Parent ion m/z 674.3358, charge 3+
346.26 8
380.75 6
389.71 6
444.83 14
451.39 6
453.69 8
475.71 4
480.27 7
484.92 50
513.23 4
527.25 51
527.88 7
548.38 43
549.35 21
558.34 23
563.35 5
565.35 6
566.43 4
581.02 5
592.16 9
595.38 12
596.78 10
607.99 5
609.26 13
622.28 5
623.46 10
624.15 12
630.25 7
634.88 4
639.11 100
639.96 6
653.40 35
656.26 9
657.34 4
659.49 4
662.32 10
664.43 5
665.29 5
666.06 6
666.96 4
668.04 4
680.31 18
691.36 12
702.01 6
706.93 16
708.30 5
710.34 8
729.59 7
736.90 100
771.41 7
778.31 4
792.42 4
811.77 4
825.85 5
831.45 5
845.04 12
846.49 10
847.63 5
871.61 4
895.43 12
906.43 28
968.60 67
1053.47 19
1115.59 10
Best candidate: (tmtpro)-N(deam)GDVSQFPYVEFTGR
Assignment confidence: fairly confident
Alternatives: none close
Modified residues: a TMTpro tag on the N-terminus and deamidation on N1; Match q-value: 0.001; Measured neutral mass: 2019.986 Da; Residues whose order the peaks leave open: N1-V4, P8-Y9, G14-R15
Fragment matches: 453.69 b6++, 480.27 y4, 484.92 y8++, 527.25 b7++, 558.34 y9++, 609.26 y5, 622.28 y10++, 666.06 y11++, 691.36 b4, 708.30 y6, 771.41 b11++, 778.31 b5, 845.04 b12++, 895.43 b13++, 906.43 b6, 968.60 y8, 1053.47 b7, 1115.59 y9

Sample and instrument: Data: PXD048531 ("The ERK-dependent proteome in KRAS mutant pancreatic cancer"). Species sampled: Homo sapiens. The study maps ERK-dependent protein and phosphosite changes in KRAS mutant pancreatic cancer cell lines treated with the selective ERK1/2 inhibitor SCH772984 or DMSO for 1 and 24 h. Each cell line forms one TMTpro 16-plex set (quadruplicates per condition and time), fractionated by high-pH reversed phase and analysed for global proteome and Fe-NTA/TiO2-enriched phosphoproteome. Urea lysis, reduction/alkylation, LysC/trypsin digestion, TMTpro 16-plex labelling, high-pH RP fractionation (24 proteome fractions; Fe-NTA then TiO2 phosphoenrichment), nanoLC C18 120 min on Orbitrap Fusion Lumos, SPS-MS3 for proteome, HCD MS2 for phosphoproteome. Sample details: material: cultured cells; health: pancreatic ductal adenocarcinoma (KRAS mutant); extract: total peptides (global proteome); multiplexed conditions: SCH772984 1 uM vs vehicle (DMSO), 1 h and 24 h; fraction: 16. Enzymatic digestion was performed using trypsin. The mass spectrometer used was Orbitrap Fusion Lumos, with CID as the fragmentation method. Fragment tolerance: 0.5 m/z.